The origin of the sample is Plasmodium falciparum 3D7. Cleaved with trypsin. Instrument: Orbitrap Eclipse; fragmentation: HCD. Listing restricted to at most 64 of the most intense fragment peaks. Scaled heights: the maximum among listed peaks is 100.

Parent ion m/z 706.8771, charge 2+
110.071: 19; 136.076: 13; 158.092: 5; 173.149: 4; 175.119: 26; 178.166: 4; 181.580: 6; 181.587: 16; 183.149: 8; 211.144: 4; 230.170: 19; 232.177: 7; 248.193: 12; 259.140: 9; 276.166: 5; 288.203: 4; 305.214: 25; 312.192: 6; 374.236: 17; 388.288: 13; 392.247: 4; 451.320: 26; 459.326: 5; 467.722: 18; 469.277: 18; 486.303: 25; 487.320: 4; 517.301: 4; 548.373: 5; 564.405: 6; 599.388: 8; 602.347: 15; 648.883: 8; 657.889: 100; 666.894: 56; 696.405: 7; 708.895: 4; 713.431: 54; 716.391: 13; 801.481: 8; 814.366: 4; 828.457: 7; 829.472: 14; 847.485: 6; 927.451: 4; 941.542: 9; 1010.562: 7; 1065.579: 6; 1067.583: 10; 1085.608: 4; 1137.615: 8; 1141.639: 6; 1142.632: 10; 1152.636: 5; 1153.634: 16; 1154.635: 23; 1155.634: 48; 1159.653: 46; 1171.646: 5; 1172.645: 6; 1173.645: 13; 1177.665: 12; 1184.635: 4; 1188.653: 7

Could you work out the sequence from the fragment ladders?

From precursor m/z 706.8771 and charge 2+, the neutral mass comes to 1411.740 Da.

y series | from C-terminus | start H2O + H+ (19.018):
y1 175.119: +156.101 = R
y2 276.166: +101.047 = T
y4 486.303: +210.137 = maybe L/I + P; order not shown
y5 599.388: +113.085 = L/I
y6 713.431: +114.043 = N
y7 828.457: +115.026 = D
y8 941.542: +113.085 = L/I
Last y ion to MH+: 471.20 = S(+79.97) with the terminal +304.21

b series read N-terminus first; origin at a proton (1.007):
b 814.366: +813.359 = an unassigned stretch
b 927.451: +113.085 = L/I

Partial sequence: [TMTpro]-S[Phospho]LDNL[210.137 Da]TR. I and L are not distinguished.

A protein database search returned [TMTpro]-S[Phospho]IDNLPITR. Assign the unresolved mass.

Gap 210.137 -> PI (210.137)
Whole peptide: calculated 1411.740 Da, measured 1411.740.

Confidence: 99%
Identified fragments: y1 at 175.119, y2 at 276.166, y4 at 486.303, y5 at 599.388, y6 at 713.431, y7 at 828.457, y8 at 941.542, b4 at 814.366, b5 at 927.451, y1-NH3 at 158.092, y2-NH3 at 259.140, y4-NH3 at 469.277, y6-NH3 at 696.405, b2-H3PO4 at 487.320, b3-H3PO4 at 602.347, b4-H3PO4 at 716.391, b5-H3PO4 at 829.472, precursor-H3PO4 2+ at 657.889, internal-PIT at 312.192, whole tag at 305.214